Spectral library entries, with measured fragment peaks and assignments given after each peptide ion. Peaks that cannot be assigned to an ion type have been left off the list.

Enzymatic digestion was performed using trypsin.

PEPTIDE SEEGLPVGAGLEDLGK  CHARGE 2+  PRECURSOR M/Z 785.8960
325.184|4% [int(PVGA)]
346.122|9% [b(3)]
385.129|6% [b(4)-H2O]
403.141|31% [b(4)]
488.230|40% [a(5)]
498.215|7% [b(5)-H2O]
516.225|48% [b(5)]
613.278|5% [b(6)]
674.373|4% [y(6)]
712.349|14% [b(7)]
731.395|13% [y(7)]
742.391|4% [y(15)^2]
769.367|3% [b(8)]
859.447|19% [y(9)]
958.521|4% [y(10)]
1055.570|100% [y(11)]
1570.783|39% [prec]
How sure: secure, 99%

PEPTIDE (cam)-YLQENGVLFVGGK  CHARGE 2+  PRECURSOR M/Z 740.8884
261.154|9% [y(3)]
306.176|39% [a(2)]
334.171|39% [b(2)]
360.221|13% [y(4)]
462.228|37% [b(3)]
507.292|20% [y(5)]
591.275|21% [b(4)]
620.368|26% [y(6)]
630.853|12% [y(12)^2]
732.382|12% [prec-NH3^2]
776.463|9% [y(8)]
890.499|17% [y(9)]
1019.547|18% [y(10)]
1147.608|29% [y(11)]
1480.765|100% [prec]
How sure: probable, 90%

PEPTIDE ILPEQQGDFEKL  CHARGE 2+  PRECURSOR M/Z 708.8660
227.171|1% [b(2)]
355.157|1% [int(PEQ)]
536.302|1% [y(4)]
655.265|4% [int(PEQQGD)]
836.403|1% [y(7)]
947.448|2% [y(8)-NH3]
964.472|2% [y(8)]
1093.515|1% [y(9)]
1172.538|5% [y(10)-H2O]
1190.560|100% [y(10)]
1303.644|7% [y(11)]
1416.717|6% [prec]
How sure: secure, 99%

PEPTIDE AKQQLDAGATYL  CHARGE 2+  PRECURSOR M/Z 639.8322
295.160|50% [y(2)]
393.170|9% [int(GATY)]
396.208|11% [y(3)]
456.246|12% [b(4)]
569.334|13% [b(5)]
667.346|47% [b(6)-NH3]
684.359|30% [b(6)]
755.398|26% [b(7)]
794.408|9% [b(8)-H2O]
812.421|28% [b(8)]
855.456|9% [a(9)]
865.435|9% [b(9)-H2O]
883.458|43% [b(9)]
966.496|42% [b(10)-H2O]
984.505|100% [b(10)]
1129.554|10% [b(11)-H2O]
1130.561|10% [b(11)-H2O 13C]
How sure: secure, 99%

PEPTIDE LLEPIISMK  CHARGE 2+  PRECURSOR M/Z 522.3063
227.170|10% [b(2)]
322.169|2% [int(LEP-H2O)]
324.223|1% [int(PII)]
328.217|1% [a(3)]
340.185|3% [int(LEP)]
347.168|1% [y(3)-H2O]
356.211|4% [b(3)]
365.178|27% [y(3)]
411.253|6% [int(PIIS)]
435.266|1% [b(4)-H2O]
478.263|24% [y(4)]
542.295|2% [int(PIISM)]
591.343|8% [y(5)]
670.392|4% [y(6)-H2O]
688.400|100% [y(6)]
799.431|19% [y(7)-H2O]
817.446|40% [y(7)]
930.527|14% [y(8)]
How sure: secure, 99%